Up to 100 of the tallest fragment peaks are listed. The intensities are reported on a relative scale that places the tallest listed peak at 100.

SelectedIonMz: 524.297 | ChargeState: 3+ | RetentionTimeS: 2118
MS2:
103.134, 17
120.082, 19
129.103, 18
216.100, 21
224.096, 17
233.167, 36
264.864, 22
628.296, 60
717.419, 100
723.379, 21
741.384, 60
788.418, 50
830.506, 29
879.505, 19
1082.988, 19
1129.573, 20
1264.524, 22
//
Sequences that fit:
1. KETPGDLLSQLIEK [toss-up]
Measured neutral mass: 1569.869 Da
Matched peaks: 717.419 y6; 830.506 y7; 628.296 b6; 741.384 b7; 129.103 y1-H2O; 723.379 b7-H2O; 216.100 SQ internal

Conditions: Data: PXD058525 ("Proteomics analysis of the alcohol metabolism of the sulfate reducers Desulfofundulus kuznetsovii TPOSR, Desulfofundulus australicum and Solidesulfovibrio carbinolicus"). Sample conditions: material: cells; genotype: wild type; treatment: electron donor: ethanol; dose: 20 mM; medium: sulfate basal medium with cobalt and vitamin B12; time: mid-exponential phase. Enzymatic digestion was performed using trypsin. Recorded with HCD fragmentation (instrument: Orbitrap Exploris 480).